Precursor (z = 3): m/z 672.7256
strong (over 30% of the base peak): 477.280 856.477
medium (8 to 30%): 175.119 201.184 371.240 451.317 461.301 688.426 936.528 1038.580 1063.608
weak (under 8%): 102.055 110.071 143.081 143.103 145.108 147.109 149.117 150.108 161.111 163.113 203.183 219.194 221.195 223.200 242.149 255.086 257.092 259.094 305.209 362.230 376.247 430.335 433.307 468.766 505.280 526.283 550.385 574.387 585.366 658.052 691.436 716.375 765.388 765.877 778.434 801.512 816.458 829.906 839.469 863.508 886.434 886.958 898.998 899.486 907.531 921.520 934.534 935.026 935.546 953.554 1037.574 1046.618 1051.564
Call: (+304.21)-GVLNLFDPDRVTPLR
How sure: 0.99
Alternatives: none
PTMs: an iTRAQ 8-plex tag on the N-terminus | Molecular formula: C84[13C]7H150N25[15N]O25 | Calculated monoisotopic mass: 2015.1471 Da | Intensity explained: 65% | Bond coverage: 10 of 14 | Source protein: Uncharacterized protein (PTTT1_LOCUS20827, A0A8J9X242) | Protein positions: 126-140 | Precursor neutral mass: 2015.155 Da | Stretches of unproven order: F6-D7, P8-D9, V11-T12, P13-L14
Labelled peaks: 477.280 [y8^2] | 856.477 [b13-17^2] | 175.119 [y1] | 1063.608 [b7] | 371.240 [y6^2] | 936.528 [y8-17] | 461.301 [b2] | 688.426 [b4] | 468.766 [y8-17^2] | 778.434 [y13^2] | 574.387 [b3] | 362.230 [b1] | 921.520 [b14^2] | 953.554 [y8] | 1051.564 [y9-17] | 801.512 [b5] | 935.546 [y8-18] | 816.458 [b12^2] | 585.366 [y5] | 839.469 [y7-17] | 433.307 [a2] | 526.283 [y9-17^2]

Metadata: Organism(s): Phaeodactylum tricornutum. Sample details: material: cells. Digestion enzyme: trypsin. The instrument used was LTQ Orbitrap Velos.